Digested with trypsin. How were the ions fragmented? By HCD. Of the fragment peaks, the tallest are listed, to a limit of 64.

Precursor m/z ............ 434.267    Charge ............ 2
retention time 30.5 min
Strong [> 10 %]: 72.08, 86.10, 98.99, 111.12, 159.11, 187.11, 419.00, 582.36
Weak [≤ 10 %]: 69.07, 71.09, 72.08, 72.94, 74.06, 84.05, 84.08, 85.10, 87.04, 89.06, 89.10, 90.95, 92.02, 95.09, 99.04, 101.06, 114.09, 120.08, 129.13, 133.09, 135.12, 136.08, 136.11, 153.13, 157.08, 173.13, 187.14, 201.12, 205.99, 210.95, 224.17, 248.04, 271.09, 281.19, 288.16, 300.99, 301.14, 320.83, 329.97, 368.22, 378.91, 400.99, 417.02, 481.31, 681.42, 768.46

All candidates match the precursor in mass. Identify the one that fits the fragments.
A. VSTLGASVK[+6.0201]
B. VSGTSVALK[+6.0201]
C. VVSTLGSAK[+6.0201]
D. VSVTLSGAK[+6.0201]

Answer: D
Matches among the b and y ions: 5 for A, 4 for B, 6 for C and 9 for D.

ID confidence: confident
Interpreted peaks:
- immonium V, 72.08
- a2, 159.11
- b2, 187.11
- immonium L/I, 86.10
- y6, 582.36
- y4, 368.22
- y1, 153.13
- y5, 481.31
- y3, 281.19
- y1-H2O, 135.12
- y7, 681.42
- y8, 768.46
- y1-NH3, 136.11
- internal SVT, 288.16
- internal VT-CO, 173.13
- internal VT, 201.12
- y2, 224.17
- immonium T, 74.06